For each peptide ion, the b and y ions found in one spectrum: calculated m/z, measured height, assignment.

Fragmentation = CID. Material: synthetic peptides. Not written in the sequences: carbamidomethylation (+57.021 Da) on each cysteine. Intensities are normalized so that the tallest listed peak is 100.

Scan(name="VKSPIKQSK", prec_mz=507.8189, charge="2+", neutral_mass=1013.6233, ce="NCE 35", mass_to_charge=[228.1707,234.1448,315.2027,362.2034,391.2502,394.2372,434.7662,458.2847,490.2984,525.3395,603.3824,653.4344,700.4352,781.4930,787.4672,868.5251], abundance=[36,3,19,6,1,18,4,17,49,4,3,7,58,1,100,4], label=["b_2+","y_2+","b_3+","y_3+","b_7++","y_7++","b_8++","y_8++","y_4+","b_5+","y_5+","b_6+","y_6+","b_7+","y_7+","b_8+"])

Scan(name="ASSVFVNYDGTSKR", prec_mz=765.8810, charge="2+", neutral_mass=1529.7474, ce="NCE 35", mass_to_charge=[246.1084,345.1768,390.2459,470.7278,491.2936,492.2453,548.3151,591.3137,593.7962,643.3304,663.3420,678.8251,686.8464,705.3566,730.3624,826.4053,868.4199,940.4483,983.4469,1039.5167,1040.4684,1186.5851,1285.6536,1356.6431], abundance=[3,3,7,3,7,10,83,10,41,29,37,1,37,6,20,34,4,100,19,60,26,56,3,4], label=["b_3+","b_4+","y_3+","y_8++","y_4+","b_5+","y_5+","b_6+","y_10++","y_11++","y_6+","b_13++","y_12++","b_7+","y_13++","y_7+","b_8+","y_8+","b_9+","y_9+","b_10+","y_10+","y_11+","b_13+"])

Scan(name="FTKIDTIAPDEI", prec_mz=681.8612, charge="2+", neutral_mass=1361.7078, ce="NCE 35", mass_to_charge=[249.1234,377.2183,473.2242,490.3024,544.2613,551.7926,557.8032,605.3293,608.3270,616.3139,657.3454,758.3931,873.4200,890.4982,986.5041,987.5510,1114.5990], abundance=[3,11,14,17,3,14,6,28,100,6,3,14,14,19,19,8,19], label=["b_2+","b_3+","y_4+","b_4+","y_5+","b_10++","y_10++","b_5+","y_11++","b_11++","y_6+","y_7+","y_8+","b_8+","y_9+","b_9+","y_10+"])

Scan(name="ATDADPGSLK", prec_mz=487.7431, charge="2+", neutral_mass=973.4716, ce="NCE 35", mass_to_charge=[173.0921,260.1969,288.1190,359.1561,401.7007,452.2245,474.1831,501.3031,616.3301,687.3672,715.2893,802.3941,828.3734], abundance=[20,2,8,13,6,14,27,41,27,21,3,100,2], label=["b_2+","y_2+","b_3+","b_4+","y_8++","y_9++","b_5+","y_5+","y_6+","y_7+","b_8+","y_8+","b_9+"])

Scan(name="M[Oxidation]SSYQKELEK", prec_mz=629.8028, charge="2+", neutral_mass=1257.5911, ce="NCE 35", mass_to_charge=[235.0747,276.1554,322.1067,371.1654,389.2395,435.6867,469.2531,485.1701,492.2288,512.7691,518.2820,556.2852,556.7501,613.2286,646.3770,741.3236,774.4356,870.3662,937.4989,983.4503,1024.5310,1111.5630,1112.4928], abundance=[32,20,9,9,73,2,25,6,10,49,52,20,15,22,40,9,37,47,60,48,53,24,100], label=["b_2+","y_2+","b_3+","b_6++","y_3+","b_7++","y_7++","b_4+","b_8++","y_8++","y_4+","y_9++","b_9++","b_5+","y_5+","b_6+","y_6+","b_7+","y_7+","b_8+","y_8+","y_9+","b_9+"])